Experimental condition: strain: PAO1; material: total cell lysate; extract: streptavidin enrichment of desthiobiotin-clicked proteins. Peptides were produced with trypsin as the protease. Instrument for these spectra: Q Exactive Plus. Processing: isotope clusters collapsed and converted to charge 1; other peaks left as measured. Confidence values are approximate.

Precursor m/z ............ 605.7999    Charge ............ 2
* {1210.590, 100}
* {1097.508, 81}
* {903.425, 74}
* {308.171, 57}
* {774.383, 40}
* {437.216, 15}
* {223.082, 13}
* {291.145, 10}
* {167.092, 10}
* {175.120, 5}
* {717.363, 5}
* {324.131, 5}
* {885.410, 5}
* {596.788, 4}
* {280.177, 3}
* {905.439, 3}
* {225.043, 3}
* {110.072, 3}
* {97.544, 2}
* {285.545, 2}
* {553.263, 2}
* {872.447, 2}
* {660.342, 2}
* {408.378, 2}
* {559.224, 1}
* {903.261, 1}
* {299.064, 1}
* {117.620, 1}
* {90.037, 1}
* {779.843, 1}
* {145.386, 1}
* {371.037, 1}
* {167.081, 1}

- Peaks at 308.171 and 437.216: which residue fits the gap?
  The residue matching the gap of 129.045 is glutamate (E), residue mass 129.043.

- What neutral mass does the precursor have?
  Take the m/z, subtract 1.00728, multiply what remains by 2, and you get 1209.585 Da.

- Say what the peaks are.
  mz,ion
175.120,y1 +R
660.342,y7
717.363,y8 +G
774.383,y9 +G
903.425,y10 +E
1097.508,y11 +H(cam)
308.171,b2 +IH(cam)
437.216,b3 +E
885.410,y10-H2O
280.177,a2
596.788,precursor-H2O++
1210.590,precursor
324.131,internal H(cam)E
110.072,immonium H

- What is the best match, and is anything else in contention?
  IH(cam)EGGGSAAQAR
Estimated probability: 90%

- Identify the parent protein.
  Methylcrotonoyl-CoA carboxylase (ALP65_04268, A0A3M5EHF1), residues 126 to 137; number of other genes with the same peptide: 6.

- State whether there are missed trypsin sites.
  Zero missed sites.

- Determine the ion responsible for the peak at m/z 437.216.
  The peak at m/z 437.216 belongs to b3, i.e. the first 3 residues (IHE), charge 1+.

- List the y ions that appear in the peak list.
  y1, y7, y8, y9, y10 and y11.